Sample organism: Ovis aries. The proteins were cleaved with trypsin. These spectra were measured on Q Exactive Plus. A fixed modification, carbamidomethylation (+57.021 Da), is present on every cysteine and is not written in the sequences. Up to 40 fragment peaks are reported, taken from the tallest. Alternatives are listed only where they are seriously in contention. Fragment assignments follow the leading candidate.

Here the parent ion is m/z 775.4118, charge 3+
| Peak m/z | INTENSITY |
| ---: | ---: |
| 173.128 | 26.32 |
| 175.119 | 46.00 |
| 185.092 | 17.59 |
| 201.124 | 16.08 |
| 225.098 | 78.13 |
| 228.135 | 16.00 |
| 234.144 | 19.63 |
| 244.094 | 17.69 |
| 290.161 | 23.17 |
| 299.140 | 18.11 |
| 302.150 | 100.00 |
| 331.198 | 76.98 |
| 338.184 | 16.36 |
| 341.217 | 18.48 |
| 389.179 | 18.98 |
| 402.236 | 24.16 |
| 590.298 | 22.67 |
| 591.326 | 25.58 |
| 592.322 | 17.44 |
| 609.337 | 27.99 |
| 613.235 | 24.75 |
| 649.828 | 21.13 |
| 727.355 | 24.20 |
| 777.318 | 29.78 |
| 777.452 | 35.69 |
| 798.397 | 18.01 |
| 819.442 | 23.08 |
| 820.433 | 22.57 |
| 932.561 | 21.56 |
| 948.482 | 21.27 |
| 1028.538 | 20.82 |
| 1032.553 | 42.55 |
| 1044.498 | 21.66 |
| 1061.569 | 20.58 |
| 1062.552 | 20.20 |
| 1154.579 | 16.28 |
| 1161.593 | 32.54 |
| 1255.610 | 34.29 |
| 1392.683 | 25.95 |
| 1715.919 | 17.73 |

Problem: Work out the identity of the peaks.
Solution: internal-SL-CO = 173.128 | internal-PS = 185.092 | internal-SL = 201.124 | b2 = 225.098 | y2 = 234.144 | internal-NE = 244.094 | y3 = 331.198 | b3 = 338.184 | y4 = 402.236 | y6 = 590.298 | b6-H2O = 591.326 | b6 = 609.337 | y7 = 727.355 | y8 = 798.397 | b9 = 932.561 | y11 = 1154.579 | y12 = 1255.610 | y13 = 1392.683 | y16 = 1715.919

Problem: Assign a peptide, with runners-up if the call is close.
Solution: HSLGLTPIIHTNELAHGMAPSK (very strong, 99%)